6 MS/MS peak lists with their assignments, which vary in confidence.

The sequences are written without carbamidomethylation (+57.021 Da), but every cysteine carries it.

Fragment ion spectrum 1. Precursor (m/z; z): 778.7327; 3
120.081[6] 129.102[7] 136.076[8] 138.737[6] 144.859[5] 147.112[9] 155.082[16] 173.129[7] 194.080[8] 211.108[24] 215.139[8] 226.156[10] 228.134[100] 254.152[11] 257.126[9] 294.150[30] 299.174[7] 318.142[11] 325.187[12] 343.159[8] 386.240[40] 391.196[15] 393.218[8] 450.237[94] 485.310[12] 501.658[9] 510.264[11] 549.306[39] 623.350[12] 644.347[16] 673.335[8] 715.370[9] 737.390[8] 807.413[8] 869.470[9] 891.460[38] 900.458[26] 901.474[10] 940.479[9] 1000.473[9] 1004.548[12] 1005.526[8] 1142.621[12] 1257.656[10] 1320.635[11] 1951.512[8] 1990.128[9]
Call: VQYPGVAQGINSDIDNLVGVM(ox)K via the M+1 peak
Match confidence: secure
Next best: none
Monoisotopic mass: 2332.1733 Da
Neutral mass: 2333.176 Da (M+1 peak)
Order taken from the database: V1-Q2, P4-V6, Q8-G9, N11-D13, D15-L17
Matched peaks: {"147.112": "y1", "294.150": "y2", "393.218": "y3", "450.237": "y4", "549.306": "y5", "891.460": "y8", "1004.548": "y9", "1320.635": "y12", "228.134": "b2", "391.196": "b3", "644.347": "b6", "715.370": "b7", "900.458": "b9", "129.102": "y1-18", "386.240": "y4-64", "485.310": "y5-64", "211.108": "b2-17", "155.082": "internal PG", "254.152": "internal PGV", "257.126": "internal AQG", "318.142": "internal YPG", "325.187": "internal PGVA", "343.159": "internal IDN", "510.264": "internal PGVAQG", "136.076": "immonium Y"}

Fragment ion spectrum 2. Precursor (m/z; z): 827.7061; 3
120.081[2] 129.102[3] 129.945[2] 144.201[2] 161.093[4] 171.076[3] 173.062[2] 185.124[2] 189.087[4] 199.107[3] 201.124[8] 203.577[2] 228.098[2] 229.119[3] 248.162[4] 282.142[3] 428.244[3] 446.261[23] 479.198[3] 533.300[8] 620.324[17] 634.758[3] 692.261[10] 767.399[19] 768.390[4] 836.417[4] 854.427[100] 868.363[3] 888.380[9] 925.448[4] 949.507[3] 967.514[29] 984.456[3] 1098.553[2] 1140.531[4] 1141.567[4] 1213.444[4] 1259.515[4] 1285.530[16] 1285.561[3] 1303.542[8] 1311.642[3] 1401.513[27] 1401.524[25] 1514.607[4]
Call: STGTS(ph)PTRDESSDLISFSSPTTK
Match confidence: favoured
Next best: STGT(ph)SPTRDESSDLISFSSPTTK - outside chance; STGTSPTRDES(ph)SDLISFSSPTTK - outside chance
These differ only in where the modification sits.
Neutral mass: 2480.096 Da
Matched peaks for the first candidate: {"248.162": "y2", "446.261": "y4", "533.300": "y5", "620.324": "y6", "767.399": "y7", "854.427": "y8", "967.514": "y9", "189.087": "b2", "868.363": "b8", "1401.513": "b13", "1514.607": "b14", "129.102": "y1-18", "428.244": "y4-18", "836.417": "y8-18", "949.507": "y9-18", "171.076": "b2-18", "228.098": "b3-18", "1303.542": "b13-98", "692.261": "b13-18^2+", "161.093": "a2", "199.107": "internal PT", "201.124": "internal IS", "229.119": "internal DL", "120.081": "immonium F"}

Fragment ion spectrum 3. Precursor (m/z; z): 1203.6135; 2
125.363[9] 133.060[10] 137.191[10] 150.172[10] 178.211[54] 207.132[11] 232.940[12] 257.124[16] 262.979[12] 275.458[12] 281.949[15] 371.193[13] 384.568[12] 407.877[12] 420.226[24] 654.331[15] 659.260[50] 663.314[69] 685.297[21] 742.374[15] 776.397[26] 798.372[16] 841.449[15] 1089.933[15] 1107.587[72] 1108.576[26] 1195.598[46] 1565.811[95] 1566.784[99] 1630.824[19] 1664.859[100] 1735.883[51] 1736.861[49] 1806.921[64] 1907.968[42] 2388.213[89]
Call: ELQQTAAVTEEVPIVIGGECIK with a sodium ion in place of a proton (+21.982 Da); the site is not settled
Match confidence: uncertain
Next best: none
Neutral mass: 2405.212 Da
Matched peaks: {"420.226": "y3", "685.297": "y6", "798.372": "y7", "1107.587": "y10", "1565.811": "y14", "1664.859": "y15", "1735.883": "y16", "1806.921": "y17", "1907.968": "y18", "371.193": "b3", "742.374": "b7", "841.449": "b8", "257.124": "internal QQ"}

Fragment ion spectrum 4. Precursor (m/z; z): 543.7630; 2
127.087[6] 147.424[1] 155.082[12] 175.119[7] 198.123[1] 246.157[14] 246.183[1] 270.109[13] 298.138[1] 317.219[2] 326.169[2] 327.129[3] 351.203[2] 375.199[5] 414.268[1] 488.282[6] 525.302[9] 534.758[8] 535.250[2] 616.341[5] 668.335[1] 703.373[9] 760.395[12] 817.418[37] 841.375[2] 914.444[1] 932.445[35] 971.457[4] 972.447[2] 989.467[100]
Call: PGDGGSQLEAR
Match confidence: secure
Next best: none
Monoisotopic mass: 1085.5102 Da
Neutral mass: 1085.511 Da
Order taken from the database: none
Matched peaks: {"175.119": "y1", "246.157": "y2", "375.199": "y3", "488.282": "y4", "616.341": "y5", "703.373": "y6", "760.395": "y7", "817.418": "y8", "932.445": "y9", "989.467": "y10", "155.082": "b2", "270.109": "b3", "327.129": "b4", "841.375": "b9", "971.457": "y10-18", "972.447": "y10-17", "127.087": "a2", "534.758": "p-18^2+", "535.250": "p-17^2+"}

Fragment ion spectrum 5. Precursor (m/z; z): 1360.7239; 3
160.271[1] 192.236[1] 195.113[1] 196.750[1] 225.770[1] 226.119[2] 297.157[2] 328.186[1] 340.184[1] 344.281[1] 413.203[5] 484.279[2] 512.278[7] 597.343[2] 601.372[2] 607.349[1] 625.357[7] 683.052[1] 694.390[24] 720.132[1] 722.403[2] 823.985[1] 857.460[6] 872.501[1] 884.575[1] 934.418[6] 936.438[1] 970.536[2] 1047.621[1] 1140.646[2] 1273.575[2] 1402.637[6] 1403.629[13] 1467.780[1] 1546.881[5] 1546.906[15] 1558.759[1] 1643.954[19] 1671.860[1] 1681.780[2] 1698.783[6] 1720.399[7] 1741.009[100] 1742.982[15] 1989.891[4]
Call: PSIDVLPPPGPPMEM(ox)PLEEPQAPPPPVIGIIYPPPEVR via the M+1 peak
Match confidence: outside chance
Next best: PSIDVLPPPGPPM(ox)EMPLEEPQAPPPPVIGIIYPPPEVR via the M+1 peak - outside chance; PSIDVLPPP(ox)GPPMEMPLEEPQAPPPPVIGIIYPPPEVR via the M+1 peak - outside chance; PSIDVLPPPGPPMEMP(ox)LEEPQAPPPPVIGIIYPPPEVR via the M+1 peak - outside chance
These differ only in where the modification sits.
Neutral mass: 4079.150 Da (M+1 peak)
Matched peaks for the first candidate: {"597.343": "y5", "694.390": "y6", "857.460": "y7", "970.536": "y8", "1140.646": "y10", "1546.906": "y14", "1643.954": "y15", "1741.009": "y16", "413.203": "b4", "512.278": "b5", "625.357": "b6", "722.403": "b7", "607.349": "b6-18", "484.279": "a5", "195.113": "internal PP", "226.119": "internal PQ", "297.157": "internal PQA", "328.186": "internal IDV", "601.372": "internal PPPPVI"}

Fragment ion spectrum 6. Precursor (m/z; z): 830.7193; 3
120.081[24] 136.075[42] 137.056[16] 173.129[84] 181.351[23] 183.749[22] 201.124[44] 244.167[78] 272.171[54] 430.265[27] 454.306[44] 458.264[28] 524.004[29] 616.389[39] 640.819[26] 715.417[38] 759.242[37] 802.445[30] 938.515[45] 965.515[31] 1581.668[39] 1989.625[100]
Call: SLVASEGESVQM(ox)ECYSGGFPLPK via the M+2 peak
Match confidence: probable
Next best: none
Monoisotopic mass: 2487.1298 Da
Neutral mass: 2489.136 Da (M+2 peak)
Order taken from the database: S1-L2, V3-S5, E6-C14, G17-F19, P20-L21, P22-K23
Matched peaks: {"244.167": "y2", "454.306": "y4", "715.417": "y7", "802.445": "y8", "965.515": "y9", "201.124": "b2", "458.264": "b5", "173.129": "a2", "430.265": "a5", "120.081": "immonium F", "136.075": "immonium Y"}

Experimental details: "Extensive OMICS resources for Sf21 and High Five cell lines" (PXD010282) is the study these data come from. Species in the dataset: Spodoptera frugiperda and Trichoplusia ni. The proteins had been digested by trypsin. Note that fragments of known charge are reported as if singly charged.